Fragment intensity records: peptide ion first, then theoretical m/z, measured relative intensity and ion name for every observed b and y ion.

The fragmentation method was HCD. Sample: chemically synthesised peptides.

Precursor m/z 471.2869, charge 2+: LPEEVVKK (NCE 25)
828.483; 0.16 "y7"
795.461; 0.03 "b7"
731.430; 0.12 "y6"
667.366; 0.03 "b6"
602.387; 0.04 "y5"
568.298; 0.02 "b5"
473.345; 0.02 "y4"
469.229; 0.01 "b4"
414.745; 1.00 "y7^2"
374.276; 0.01 "y3"
366.219; 0.02 "y6^2"
340.187; 0.02 "b3"
275.208; 0.02 "y2"
211.144; 0.05 "b2"
147.113; 0.06 "y1"

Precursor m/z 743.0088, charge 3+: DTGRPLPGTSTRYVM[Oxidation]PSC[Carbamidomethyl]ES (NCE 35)
996.967; 0.07 "b18^2"
916.952; 0.16 "b17^2"
895.463; 0.11 "b9"
824.909; 1.00 "b15^2"
751.392; 0.47 "b14^2"
737.394; 0.42 "b7"
701.857; 0.20 "b13^2"
640.341; 0.18 "b6"
620.326; 0.23 "b12^2"
579.208; 0.32 "y5"
542.275; 0.05 "b11^2"
448.235; 0.05 "b9^2"
430.204; 0.08 "b4"
395.123; 0.13 "y3"
217.082; 0.48 "b2"
106.050; 0.13 "y1"

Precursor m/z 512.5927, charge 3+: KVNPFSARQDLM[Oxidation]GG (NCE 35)
950.436; 0.01 "y9"
730.869; 0.01 "b13^2"
702.359; 0.08 "b12^2"
628.841; 0.51 "b11^2"
586.335; 0.01 "b5"
572.299; 1.00 "b10^2"
514.785; 0.01 "b9^2"
450.756; 0.01 "b8^2"
439.266; 0.08 "b4"
342.214; 0.10 "b3"
337.187; 0.01 "b6^2"
293.671; 0.01 "b5^2"
280.096; 0.09 "y3"
228.171; 0.05 "b2"
133.061; 0.46 "y2"

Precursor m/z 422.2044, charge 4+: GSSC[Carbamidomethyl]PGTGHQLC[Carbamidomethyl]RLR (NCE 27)
727.859; 0.01 "y12^2"
647.844; 1.00 "y11^2"
599.317; 0.39 "y10^2"
570.806; 0.13 "y9^2"
520.283; 0.10 "y8^2"
504.566; 0.01 "b14^3"
491.772; 0.04 "y7^2"
485.575; 0.13 "y12^3"
432.231; 0.97 "y11^3"
423.242; 0.05 "y6^2"
399.880; 0.04 "y10^3"
392.123; 0.01 "b4"
380.873; 0.01 "y9^3"
359.213; 0.01 "y5^2"
347.191; 0.02 "y8^3"
328.184; 0.02 "y7^3"
175.119; 0.02 "y1"
145.061; 0.09 "b2"

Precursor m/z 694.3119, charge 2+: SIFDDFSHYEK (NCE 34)
1241.511; 0.02 "b10"
1187.500; 1.00 "y9"
1112.468; 0.02 "b9"
1040.432; 0.66 "y8"
949.405; 0.02 "b8"
925.405; 0.40 "y7"
810.378; 0.31 "y6"
663.310; 0.28 "y5"
594.254; 0.25 "y9^2"
578.246; 0.01 "b5"
576.278; 0.30 "y4"
520.720; 0.09 "y8^2"
463.206; 0.06 "y7^2"
439.219; 0.21 "y3"
405.693; 0.02 "y6^2"
348.192; 0.03 "b3"
276.155; 0.08 "y2"
201.123; 0.49 "b2"
147.113; 0.14 "y1"

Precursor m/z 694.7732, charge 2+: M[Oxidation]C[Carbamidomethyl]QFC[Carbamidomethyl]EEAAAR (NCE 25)
1241.504; 0.12 "y10"
1214.427; 0.04 "b10"
1143.390; 0.04 "b9"
1081.473; 0.63 "y9"
1072.353; 0.06 "b8"
1001.316; 0.06 "b7"
953.415; 1.00 "y8"
872.274; 0.05 "b6"
806.346; 0.79 "y7"
743.231; 0.06 "b5"
646.315; 0.34 "y6"
621.255; 0.10 "y10^2"
583.200; 0.25 "b4"
541.240; 0.05 "y9^2"
517.273; 0.25 "y5"
477.211; 0.03 "y8^2"
436.132; 0.50 "b3"
403.677; 0.02 "y7^2"
388.230; 0.28 "y4"
317.193; 0.25 "y3"
308.073; 0.73 "b2"
246.156; 0.25 "y2"
175.119; 0.16 "y1"

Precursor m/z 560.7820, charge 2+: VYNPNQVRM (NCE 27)
1021.488; 0.07 "y8"
858.425; 0.56 "y7"
744.382; 1.00 "y6"
716.336; 0.22 "b6"
647.329; 0.04 "y5"
533.286; 0.06 "y4"
511.248; 0.05 "y8^2"
429.716; 0.23 "y7^2"
405.228; 0.07 "y3"
377.182; 0.21 "b3"
372.695; 0.24 "y6^2"
306.159; 0.05 "y2"
263.139; 0.33 "b2"
150.058; 0.02 "y1"

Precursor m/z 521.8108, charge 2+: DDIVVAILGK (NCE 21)
896.509; 0.01 "b9"
839.487; 0.03 "b8"
812.560; 0.20 "y8"
726.403; 0.04 "b7"
699.476; 1.00 "y7"
613.319; 0.07 "b6"
600.408; 0.80 "y6"
542.282; 0.09 "b5"
501.340; 0.24 "y5"
443.214; 0.31 "b4"
430.302; 0.08 "y4"
406.784; 0.18 "y8^2"
350.242; 0.01 "y7^2"
344.145; 0.57 "b3"
317.218; 0.07 "y3"
231.061; 0.18 "b2"
204.134; 0.07 "y2"
147.113; 0.01 "y1"